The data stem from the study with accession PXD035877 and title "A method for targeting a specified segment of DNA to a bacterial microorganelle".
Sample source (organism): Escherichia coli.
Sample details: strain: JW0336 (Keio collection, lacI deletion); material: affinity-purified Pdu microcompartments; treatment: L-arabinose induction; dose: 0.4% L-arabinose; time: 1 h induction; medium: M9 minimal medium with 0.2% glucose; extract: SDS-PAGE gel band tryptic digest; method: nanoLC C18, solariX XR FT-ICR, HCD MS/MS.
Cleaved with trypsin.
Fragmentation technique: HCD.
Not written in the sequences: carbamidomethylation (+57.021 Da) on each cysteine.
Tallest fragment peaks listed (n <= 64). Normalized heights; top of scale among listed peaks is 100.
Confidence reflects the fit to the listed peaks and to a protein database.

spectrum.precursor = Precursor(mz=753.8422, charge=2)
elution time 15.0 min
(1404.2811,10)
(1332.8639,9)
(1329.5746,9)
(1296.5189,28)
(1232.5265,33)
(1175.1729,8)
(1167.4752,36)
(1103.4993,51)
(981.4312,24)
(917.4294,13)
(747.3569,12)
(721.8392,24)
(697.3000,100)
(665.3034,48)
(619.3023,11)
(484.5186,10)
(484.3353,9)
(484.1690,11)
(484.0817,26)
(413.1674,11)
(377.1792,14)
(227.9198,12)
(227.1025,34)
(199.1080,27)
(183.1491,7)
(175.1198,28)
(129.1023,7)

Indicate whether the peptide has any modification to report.
Yes, record oxidation on M7.

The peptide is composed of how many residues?
The peptide has 13 residues.

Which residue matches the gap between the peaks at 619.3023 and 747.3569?
Observed difference: 128.0546. Matching residue: glutamine (Q). Residue mass: 128.0586.

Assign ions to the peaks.
175.12 → y1 +R
377.18 → y3 +SD
619.30 → y5 +EL
747.36 → y6 +Q
981.43 → y8 +SM[+15.9949]
1167.48 → y10 +GE
1296.52 → y11 +E
697.30 → y12²⁺ +P
917.43 → y8-CH4SO
1103.50 → y10-CH4SO
665.30 → y12-CH4SO²⁺
183.15 → a2
721.84 → precursor-CH4SO²⁺
199.11 → int PE-CO
227.10 → int PE
413.17 → int PEGE

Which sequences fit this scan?
1. IPEGESM[+15.9949]QELSDR (99%)

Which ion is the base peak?
It is y12²⁺ at m/z 697.3000: the last 12 residues (PEGESMQELSDR), charge 2+.

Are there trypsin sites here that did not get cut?
There are none.